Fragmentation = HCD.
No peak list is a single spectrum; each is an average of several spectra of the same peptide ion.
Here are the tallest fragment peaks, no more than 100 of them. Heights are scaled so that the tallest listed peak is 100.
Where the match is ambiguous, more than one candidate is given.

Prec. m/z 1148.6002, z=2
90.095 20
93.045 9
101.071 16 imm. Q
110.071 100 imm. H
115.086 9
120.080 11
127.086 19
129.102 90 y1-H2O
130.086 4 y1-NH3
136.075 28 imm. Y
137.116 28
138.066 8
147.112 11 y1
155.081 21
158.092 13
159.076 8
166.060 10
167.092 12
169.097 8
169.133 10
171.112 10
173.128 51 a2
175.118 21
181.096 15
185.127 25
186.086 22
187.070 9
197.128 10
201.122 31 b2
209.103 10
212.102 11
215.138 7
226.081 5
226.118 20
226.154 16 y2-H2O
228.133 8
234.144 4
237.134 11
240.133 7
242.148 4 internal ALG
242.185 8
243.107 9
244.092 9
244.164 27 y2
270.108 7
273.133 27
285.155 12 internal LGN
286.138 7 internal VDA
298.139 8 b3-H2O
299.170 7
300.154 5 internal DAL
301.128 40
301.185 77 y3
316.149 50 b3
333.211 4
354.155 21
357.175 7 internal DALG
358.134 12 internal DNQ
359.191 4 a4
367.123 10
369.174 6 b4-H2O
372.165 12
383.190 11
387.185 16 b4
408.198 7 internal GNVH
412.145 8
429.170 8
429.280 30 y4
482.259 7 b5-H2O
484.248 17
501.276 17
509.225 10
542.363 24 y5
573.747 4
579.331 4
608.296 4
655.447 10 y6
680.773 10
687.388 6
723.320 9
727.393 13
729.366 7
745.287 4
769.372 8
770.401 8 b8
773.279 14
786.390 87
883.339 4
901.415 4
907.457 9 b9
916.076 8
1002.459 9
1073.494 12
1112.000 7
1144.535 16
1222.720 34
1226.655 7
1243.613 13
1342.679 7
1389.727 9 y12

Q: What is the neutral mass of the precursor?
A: Taking the proton mass 1.00728 off the m/z and then multiplying by 2 gives 2295.186 Da.

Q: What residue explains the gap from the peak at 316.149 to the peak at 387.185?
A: Observed 71.036, residue mass 71.037, matched to alanine (A).

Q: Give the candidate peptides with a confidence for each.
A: TVDALGNVHYDDNQVILKGPK [firm, 99%]

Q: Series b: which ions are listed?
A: b2, b3, b4, b8 and b9.

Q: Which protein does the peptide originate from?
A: LPS-assembly protein LptD (lptD, P31554), residues 103 to 123.

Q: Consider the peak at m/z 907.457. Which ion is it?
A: The peak at m/z 907.457 belongs to b9, i.e. the first 9 residues (TVDALGNVH), charge 1+.

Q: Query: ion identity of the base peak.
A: m/z: 110.071 | Ion: imm. H | Description: the immonium ion of histidine